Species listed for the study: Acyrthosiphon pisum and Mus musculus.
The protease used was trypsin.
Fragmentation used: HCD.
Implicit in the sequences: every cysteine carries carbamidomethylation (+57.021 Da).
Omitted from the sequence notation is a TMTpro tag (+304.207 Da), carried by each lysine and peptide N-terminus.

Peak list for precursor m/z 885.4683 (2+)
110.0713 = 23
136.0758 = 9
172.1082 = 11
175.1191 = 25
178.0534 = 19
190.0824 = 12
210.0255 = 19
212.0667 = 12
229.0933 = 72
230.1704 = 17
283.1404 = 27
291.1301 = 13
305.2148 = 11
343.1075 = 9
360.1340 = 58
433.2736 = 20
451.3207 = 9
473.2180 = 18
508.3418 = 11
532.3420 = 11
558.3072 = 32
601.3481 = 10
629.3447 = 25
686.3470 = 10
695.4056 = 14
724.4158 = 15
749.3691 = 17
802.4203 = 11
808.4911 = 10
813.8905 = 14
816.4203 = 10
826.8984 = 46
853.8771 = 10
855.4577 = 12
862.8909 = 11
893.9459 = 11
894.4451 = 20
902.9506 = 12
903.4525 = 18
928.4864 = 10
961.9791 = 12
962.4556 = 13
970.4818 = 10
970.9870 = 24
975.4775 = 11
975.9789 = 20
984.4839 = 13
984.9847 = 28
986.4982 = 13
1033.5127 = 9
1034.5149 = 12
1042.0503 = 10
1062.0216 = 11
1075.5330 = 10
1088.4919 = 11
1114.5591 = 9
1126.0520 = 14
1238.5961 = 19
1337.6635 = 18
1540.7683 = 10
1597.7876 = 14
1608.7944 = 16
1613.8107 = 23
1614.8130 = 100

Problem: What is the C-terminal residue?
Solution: The residue is arginine (R).

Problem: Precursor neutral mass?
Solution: Take the m/z, subtract 1.00728, multiply what remains by 2, and you get 1768.922 Da.

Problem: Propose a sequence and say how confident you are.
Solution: QVYICSNNIQAR - firm

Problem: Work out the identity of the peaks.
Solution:
y1: 175.1191
b1: 433.2736
y10: 1238.5961
y8-NH3^2: 473.2180
y11: 1337.6635
b3: 695.4056
y8: 962.4556
y7: 802.4203
b2: 532.3420
whole tag: 305.2148
y9: 1075.5330
y5: 601.3481
b4: 808.4911
imm. Y: 136.0758

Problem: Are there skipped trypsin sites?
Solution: None present.

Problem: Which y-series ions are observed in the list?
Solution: y1, y5, y7, y8, y9, y10 and y11.

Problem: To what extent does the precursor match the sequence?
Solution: The expected m/z is 885.4680, making the error +0.3 ppm.

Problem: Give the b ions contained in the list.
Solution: b1, b2, b3 and b4.